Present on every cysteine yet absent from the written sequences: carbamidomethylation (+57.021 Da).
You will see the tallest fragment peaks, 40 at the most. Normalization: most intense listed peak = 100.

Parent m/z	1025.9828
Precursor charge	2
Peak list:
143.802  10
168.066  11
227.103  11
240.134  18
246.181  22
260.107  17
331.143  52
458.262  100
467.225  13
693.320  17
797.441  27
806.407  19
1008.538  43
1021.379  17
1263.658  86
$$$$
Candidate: VCAYFM[Oxidation]PASPNPELPDVK, 90%
Molecular formula: C92H139N21O28S2
Mass error: -1.4 ppm
Explained intensity: 80%
Backbone bonds with an ion: 7 of 17
Source protein: Vitamin D-binding protein (GC, Q3MHN5)
Residues: 309-326
Neutral mass: 2049.951 Da
Stretches of unproven order: V1-C2, Y4-M6, P7-S9, P10-N11, P12-L14, P15-D16, V17-K18
Peak annotations:
ion	m/z
y_4	458.262
y_12	1263.658
b_3	331.143
y_9	1008.538
y_7	797.441
y_2	246.181
b_2	260.107
internal-PASPN	467.225
internal-PE	227.103

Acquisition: No digest: the peptides were measured without adding a protease. Recorded on Q Exactive.